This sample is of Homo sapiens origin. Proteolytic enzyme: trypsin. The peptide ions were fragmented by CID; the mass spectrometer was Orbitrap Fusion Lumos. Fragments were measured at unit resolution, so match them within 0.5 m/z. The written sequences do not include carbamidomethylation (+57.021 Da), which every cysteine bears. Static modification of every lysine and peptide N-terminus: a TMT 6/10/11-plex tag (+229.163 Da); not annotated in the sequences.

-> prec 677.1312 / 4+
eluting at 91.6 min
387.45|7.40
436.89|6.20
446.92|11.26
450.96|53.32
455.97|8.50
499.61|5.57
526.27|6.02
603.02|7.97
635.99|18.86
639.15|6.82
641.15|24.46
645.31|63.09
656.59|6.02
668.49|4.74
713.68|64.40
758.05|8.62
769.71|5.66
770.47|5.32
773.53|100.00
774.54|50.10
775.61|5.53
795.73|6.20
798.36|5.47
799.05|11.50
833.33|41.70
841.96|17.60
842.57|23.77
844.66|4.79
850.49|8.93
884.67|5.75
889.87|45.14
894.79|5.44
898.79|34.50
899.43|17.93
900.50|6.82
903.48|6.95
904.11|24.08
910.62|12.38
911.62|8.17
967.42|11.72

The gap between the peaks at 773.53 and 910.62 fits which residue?
With a residue mass of 137.06, histidine (H) matches the gap of 137.09.

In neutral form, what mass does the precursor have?
2704.496 Da, the result of (m/z minus 1.00728) times 4.

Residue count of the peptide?
A total of 21 residues.

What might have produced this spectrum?
SKPEPPSEDLGSLHPGALLFR
P(correct): 99%

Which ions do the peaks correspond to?
- 387.45: y7++
- 450.96: b4++
- 455.97: y8++
- 641.15: y12++
- 645.31: b14+++
- 713.68: b9++
- 758.05: b18+++
- 773.53: y7+
- 774.54: y7+ isotope
- 841.96: b12++
- 898.79: b13++
- 903.48: y17++
- 910.62: y8+
- 911.62: y8+ isotope
- 967.42: b14++

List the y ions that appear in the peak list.
y7, y8, y12 and y17.

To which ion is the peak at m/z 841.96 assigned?
m/z 841.96 is identified as b12++, representing the first 12 residues (SKPEPPSEDLGS), charge 2+.

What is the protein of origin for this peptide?
Arf-GAP with coiled-coil, ANK repeat and PH domain-containing protein 1 (ACAP1, Q15027), residues 557 to 577.

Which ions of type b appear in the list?
b4, b9, b12, b13, b14 and b18.